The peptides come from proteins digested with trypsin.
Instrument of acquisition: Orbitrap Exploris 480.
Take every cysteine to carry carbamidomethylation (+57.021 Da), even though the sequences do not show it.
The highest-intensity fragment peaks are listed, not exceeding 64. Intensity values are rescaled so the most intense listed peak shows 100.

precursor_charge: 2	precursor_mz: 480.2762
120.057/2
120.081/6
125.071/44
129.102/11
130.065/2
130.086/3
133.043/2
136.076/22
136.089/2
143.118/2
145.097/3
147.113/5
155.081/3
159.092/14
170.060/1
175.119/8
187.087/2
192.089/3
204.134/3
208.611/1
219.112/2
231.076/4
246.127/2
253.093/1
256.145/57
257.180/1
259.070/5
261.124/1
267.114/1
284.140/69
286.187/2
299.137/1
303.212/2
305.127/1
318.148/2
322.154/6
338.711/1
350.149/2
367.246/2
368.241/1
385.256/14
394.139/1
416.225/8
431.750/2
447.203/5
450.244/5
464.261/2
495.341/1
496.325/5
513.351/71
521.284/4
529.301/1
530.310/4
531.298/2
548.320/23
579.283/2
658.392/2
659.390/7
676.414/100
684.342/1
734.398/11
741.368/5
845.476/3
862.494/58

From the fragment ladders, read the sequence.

Precursor m/z 480.2762, charge 2+, neutral mass 958.538 Da.

Take water plus a proton (19.018) as the start and read the y series from the C-terminus:
y1 147.113: +128.095 = K
y2 303.212: +156.099 = R
y4 513.351: +210.139 = a gap (could be L/I + P, in either order)
y5 676.414: +163.063 = Y
y6 862.494: +186.080 = W
The whole peptide (MH+) lies 97.05 above the last y ion, matching P

b series | from N-terminus | start H+ (1.007):
b2 284.140: +283.133 = a gap (could be P + W, in either order)
b3 447.203: +163.063 = Y

The steps fix PWY<gap 210.139>RK, where a mass stands for residues that they leave open.

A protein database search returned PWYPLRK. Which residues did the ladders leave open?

210.139 Da is PL, whose residues add up to 210.137.
The whole peptide comes to 958.539 Da, against 958.538 measured.

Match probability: 98%
Assignments: y5 at 676.414, y4 at 513.351, b2 at 284.140, y6 at 862.494, a2 at 256.145, immonium Y at 136.076, immonium W at 159.092, y1-H2O at 129.102, y5-NH3 at 659.390, int. WY-CO at 322.154, y4-NH3 at 496.325, b3 at 447.203, y1 at 147.113, int. YPLR at 530.310, y1-NH3 at 130.086, int. PLR at 367.246, y6++ at 431.750, y2-NH3 at 286.187, y2 at 303.212, int. WY at 350.149, y4++ at 257.180, y5++ at 338.711, int. YP at 261.124, y4-H2O at 495.341